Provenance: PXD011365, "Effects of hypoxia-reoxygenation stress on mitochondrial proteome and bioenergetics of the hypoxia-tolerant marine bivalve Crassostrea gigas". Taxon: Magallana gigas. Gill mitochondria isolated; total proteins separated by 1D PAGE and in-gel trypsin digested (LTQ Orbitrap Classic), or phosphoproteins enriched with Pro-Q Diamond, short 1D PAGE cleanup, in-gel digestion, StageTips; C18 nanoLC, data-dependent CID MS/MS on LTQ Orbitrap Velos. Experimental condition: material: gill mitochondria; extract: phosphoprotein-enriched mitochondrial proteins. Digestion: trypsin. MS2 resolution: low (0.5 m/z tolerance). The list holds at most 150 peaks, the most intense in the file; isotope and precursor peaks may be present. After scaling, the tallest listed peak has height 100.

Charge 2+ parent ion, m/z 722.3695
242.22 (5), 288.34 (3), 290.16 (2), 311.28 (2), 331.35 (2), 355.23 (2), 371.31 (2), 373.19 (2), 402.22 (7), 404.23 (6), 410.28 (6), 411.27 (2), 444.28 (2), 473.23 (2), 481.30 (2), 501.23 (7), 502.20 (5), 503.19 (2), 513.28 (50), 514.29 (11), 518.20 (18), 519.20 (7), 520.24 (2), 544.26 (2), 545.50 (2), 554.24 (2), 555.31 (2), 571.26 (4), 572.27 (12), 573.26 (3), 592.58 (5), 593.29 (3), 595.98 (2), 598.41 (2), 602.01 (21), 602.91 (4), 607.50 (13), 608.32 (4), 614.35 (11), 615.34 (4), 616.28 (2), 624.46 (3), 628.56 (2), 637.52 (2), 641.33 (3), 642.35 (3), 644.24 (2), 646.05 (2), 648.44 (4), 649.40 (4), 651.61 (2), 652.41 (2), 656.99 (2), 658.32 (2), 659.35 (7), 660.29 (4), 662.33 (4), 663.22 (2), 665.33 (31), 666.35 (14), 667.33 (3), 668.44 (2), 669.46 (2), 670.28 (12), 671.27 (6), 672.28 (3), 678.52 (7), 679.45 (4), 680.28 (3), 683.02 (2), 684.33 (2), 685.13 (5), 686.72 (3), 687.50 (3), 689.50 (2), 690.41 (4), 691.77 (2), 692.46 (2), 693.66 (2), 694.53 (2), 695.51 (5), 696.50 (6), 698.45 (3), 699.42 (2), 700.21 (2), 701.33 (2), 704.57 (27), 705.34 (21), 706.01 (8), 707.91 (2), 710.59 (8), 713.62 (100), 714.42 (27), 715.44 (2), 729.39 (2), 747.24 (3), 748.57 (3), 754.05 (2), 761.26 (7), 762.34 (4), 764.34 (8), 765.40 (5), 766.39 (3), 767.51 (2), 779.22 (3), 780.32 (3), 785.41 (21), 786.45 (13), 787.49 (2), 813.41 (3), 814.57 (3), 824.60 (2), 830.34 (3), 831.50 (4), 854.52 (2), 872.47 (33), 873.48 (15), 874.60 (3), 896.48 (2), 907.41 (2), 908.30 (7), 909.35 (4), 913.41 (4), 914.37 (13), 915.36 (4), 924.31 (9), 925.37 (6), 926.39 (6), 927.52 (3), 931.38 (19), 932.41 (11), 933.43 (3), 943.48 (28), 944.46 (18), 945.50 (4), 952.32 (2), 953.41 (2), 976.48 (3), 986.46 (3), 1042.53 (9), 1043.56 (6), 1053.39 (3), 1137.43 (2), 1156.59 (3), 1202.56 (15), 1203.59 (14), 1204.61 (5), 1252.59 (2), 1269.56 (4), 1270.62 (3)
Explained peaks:
* 242.22 = b2
* 402.22 = b3
* 473.23 = a4
* 501.23 = b4
* 513.28 = y4
* 514.29 = y4+i
* 544.26 = a5
* 554.24 = b5-H2O
* 572.27 = b5
* 573.26 = b5+i
* 602.01 = y11(2+)
* 614.35 = y5
* 615.34 = y5+i
* 641.33 = b6-H2O
* 659.35 = b6
* 660.29 = b6+i
* 713.62 = parent-H2O(2+)
* 785.41 = y7
* 786.45 = y7+i
* 813.41 = b8-NH3
* 830.34 = b8
* 872.47 = y8
* 873.48 = y8+i
* 913.41 = b9-H2O
* 914.37 = b9-NH3
* 915.36 = b9-NH3+i
* 931.38 = b9
* 932.41 = b9+i
* 943.48 = y9
* 944.46 = y9+i
* 1042.53 = y10
* 1043.56 = y10+i
* 1156.59 = b11
* 1202.56 = y11
* 1203.59 = y11+i
* 1269.56 = b12
* 1270.62 = b12+i
Assignment: LQC(cam)VASGNTPQLR (99%)
Monoisotopic mass: 1442.7300 Da; Precursor error: -3.8 ppm; Share of listed intensity explained: 49%; Bond coverage: 9 of 12; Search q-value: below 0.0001; Neutral mass: 1442.724 Da; Stretches of unproven order: L1-Q2, G7-N8, P10-Q11